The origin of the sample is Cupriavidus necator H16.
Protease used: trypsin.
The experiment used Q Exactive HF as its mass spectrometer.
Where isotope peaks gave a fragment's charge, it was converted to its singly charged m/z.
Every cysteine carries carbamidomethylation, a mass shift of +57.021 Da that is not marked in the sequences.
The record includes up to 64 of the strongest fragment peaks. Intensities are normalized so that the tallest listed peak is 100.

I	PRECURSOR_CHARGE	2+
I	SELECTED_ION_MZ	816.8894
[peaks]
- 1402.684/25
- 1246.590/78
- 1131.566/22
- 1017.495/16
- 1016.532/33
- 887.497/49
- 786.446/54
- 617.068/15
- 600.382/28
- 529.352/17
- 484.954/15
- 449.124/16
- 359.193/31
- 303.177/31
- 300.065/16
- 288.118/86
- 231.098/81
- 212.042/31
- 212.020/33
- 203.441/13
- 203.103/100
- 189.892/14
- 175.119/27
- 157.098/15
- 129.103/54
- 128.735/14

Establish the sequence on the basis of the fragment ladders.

Converting the precursor at m/z 816.8894 (2+) to neutral mass gives 1631.764 Da.

y ions, from the C-terminus, starting at water plus a proton (19.018):
y1 175.119: +156.101 = R
y2 303.177: +128.058 = Q
y4 529.352: +226.175 = a gap consistent with L/I + L/I
y5 600.382: +71.030 = A
y(n) 786.446: +186.064 = a gap (could be W, or A + D, or E + G, in either order)
y(n) 887.497: +101.051 = T
y(n) 1016.532: +129.035 = E
y(n) 1131.566: +115.034 = D
y(n) 1246.590: +115.024 = D
y(n) 1402.684: +156.094 = a gap (could be R, or G + V, in either order)
Final y -> MH+: 230.09 = a gap (could be E + T, in either order)

b-ion ladder, read starting at the N-terminus, from a single proton (1.007):
b2 231.098: +230.091 = a gap (could be E + T, or M + V, in either order)
b3 288.118: +57.020 = G

Given the precursor mass, the b ion at 288.118 and the y ion at 1246.590 break bonds that are 99.07 apart: V

Result: [230.091]GVDDET[186.064]A[226.175]QR, incomplete where a mass is shown.

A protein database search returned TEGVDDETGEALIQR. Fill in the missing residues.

230.091 = TE (calculated 230.090)
186.064 = GE (calculated 186.064)
226.175 = LI (calculated 226.168)
Calculated mass 1631.764 Da; observed 1631.764 Da.

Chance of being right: 0.99
Peaks accounted for: 129.103 internal GV-CO, 157.098 internal GV, 175.119 y(1), 203.103 a(2), 231.098 b(2), 288.118 b(3), 303.177 y(2), 529.352 y(4), 600.382 y(5), 786.446 y(7), 887.497 y(8), 1016.532 y(9), 1131.566 y(10), 1246.590 y(11), 1402.684 y(13)